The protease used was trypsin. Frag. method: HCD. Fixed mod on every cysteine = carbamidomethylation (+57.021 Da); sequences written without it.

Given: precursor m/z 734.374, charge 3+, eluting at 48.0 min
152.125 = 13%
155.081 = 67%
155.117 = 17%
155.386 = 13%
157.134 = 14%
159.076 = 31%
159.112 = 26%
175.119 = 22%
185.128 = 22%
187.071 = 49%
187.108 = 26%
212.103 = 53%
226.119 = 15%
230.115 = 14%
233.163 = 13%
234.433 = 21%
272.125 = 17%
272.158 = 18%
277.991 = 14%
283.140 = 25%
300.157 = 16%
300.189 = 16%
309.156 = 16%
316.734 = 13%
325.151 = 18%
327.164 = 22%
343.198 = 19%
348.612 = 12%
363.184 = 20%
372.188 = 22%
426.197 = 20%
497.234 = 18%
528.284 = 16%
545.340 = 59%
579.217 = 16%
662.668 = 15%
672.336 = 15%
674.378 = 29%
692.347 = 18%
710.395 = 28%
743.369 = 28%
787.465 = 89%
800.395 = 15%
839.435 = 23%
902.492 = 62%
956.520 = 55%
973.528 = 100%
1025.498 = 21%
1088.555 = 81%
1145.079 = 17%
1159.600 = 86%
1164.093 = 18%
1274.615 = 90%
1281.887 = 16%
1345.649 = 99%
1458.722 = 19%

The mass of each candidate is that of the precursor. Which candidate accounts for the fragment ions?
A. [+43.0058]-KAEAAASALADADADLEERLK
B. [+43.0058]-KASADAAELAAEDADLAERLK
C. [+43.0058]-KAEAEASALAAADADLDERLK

Option A. b and y ions matched in the spectrum: 13 for A, 2 for B and 2 for C.

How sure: 99%
What each peak is: internal AL-CO (157.134); internal AS (159.076); internal AL (185.128); internal AD (187.071); internal AAS-H2O (212.103); b2-NH3 (226.119); internal AAS (230.115); internal AEA (272.125); internal SAL (272.158); internal LAD (300.157); internal ASAL (343.198); b8-H2O^2+ (363.184); b3 (372.188); b4-NH3 (426.197); b5-NH3 (497.234); y4 (545.340); b7 (672.336); y5 (674.378); b8 (743.369); y6 (787.465); y15-NH3^2+ (800.395); b9-NH3 (839.435); y7 (902.492); y8 (973.528); b11-NH3 (1025.498); y9 (1088.555); y10 (1159.600); y11 (1274.615); y12 (1345.649); y13 (1458.722)